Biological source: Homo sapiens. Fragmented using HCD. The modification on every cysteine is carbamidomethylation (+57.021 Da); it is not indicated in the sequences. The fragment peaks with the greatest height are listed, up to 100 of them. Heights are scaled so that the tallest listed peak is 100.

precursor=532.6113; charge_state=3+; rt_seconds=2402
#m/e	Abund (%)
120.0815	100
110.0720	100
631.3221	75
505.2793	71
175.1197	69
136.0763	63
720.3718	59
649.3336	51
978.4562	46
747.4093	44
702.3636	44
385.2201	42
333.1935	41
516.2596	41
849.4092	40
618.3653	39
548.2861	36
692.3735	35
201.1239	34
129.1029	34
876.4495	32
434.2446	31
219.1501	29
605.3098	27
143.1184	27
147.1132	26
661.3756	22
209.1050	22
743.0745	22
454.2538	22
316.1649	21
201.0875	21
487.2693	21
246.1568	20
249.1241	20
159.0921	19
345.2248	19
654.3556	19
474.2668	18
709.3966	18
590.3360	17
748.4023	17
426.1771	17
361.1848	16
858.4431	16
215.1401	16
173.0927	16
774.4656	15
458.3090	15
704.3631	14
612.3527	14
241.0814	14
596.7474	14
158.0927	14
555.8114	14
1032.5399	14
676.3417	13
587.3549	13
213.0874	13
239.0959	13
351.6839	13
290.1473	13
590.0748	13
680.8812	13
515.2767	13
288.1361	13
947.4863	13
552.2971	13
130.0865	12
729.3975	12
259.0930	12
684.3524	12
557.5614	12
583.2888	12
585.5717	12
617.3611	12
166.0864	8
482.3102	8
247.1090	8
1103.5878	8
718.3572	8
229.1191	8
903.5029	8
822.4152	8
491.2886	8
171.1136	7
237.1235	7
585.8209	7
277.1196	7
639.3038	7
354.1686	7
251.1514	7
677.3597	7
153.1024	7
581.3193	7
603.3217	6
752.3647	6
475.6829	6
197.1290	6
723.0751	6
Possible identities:
1. RVEYTAEEIATWK (0.99)
Elemental formula: C72H110N18O23 | Monoisotopic mass: 1594.7991 Da | Mass error: +8.1 ppm | Explained intensity: 50% | Backbone bonds with an ion: 10 of 12 | Source protein: Tyrosine 3-monooxygenase (TH, P07101) | Location: 252-264 | Measured neutral mass: 1594.812 Da
Peak labels: b5-H2O at 631.32; y4 at 505.28; imm(Y) at 136.08; b6 at 720.37; b5 at 649.33; b8 at 978.46; y6 at 747.41; b6-H2O at 702.36; b3 at 385.22; y2 at 333.19; y9-NH3++ at 516.26; b7 at 849.41; y5 at 618.37; b4 at 548.29; a6 at 692.37; int VE-CO at 201.12; y1-H2O at 129.10; y7 at 876.45; y3 at 434.24; y1 at 147.11; y2-NH3 at 316.16; int AE at 201.09; y4-H2O at 487.27; imm(W) at 159.09; y7-H2O at 858.44; int TA at 173.09; int EE-H2O at 241.08; b6-H2O++ at 351.68; int TW at 288.14; y8 at 947.49; y1-NH3 at 130.09; y6-H2O at 729.40; int EE at 259.09; int VE at 229.12